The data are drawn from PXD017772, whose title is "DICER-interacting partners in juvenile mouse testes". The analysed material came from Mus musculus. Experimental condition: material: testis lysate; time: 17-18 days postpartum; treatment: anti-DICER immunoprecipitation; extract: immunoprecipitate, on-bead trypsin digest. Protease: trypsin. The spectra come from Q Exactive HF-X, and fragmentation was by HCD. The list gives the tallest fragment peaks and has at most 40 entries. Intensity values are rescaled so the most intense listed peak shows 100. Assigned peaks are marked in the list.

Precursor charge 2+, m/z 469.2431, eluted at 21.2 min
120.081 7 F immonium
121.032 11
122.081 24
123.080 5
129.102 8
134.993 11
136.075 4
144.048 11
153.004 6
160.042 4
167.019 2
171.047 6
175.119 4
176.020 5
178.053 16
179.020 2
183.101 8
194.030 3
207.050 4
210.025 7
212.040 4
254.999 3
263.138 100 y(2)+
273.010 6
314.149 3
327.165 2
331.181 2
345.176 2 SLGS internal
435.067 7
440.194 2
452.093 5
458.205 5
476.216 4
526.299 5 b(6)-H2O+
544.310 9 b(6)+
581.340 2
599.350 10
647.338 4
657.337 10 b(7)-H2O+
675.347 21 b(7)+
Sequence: KASLGSMPF
Chance of being right: 0.55
Alternative assignments: n/a
Observed mass: 936.472 Da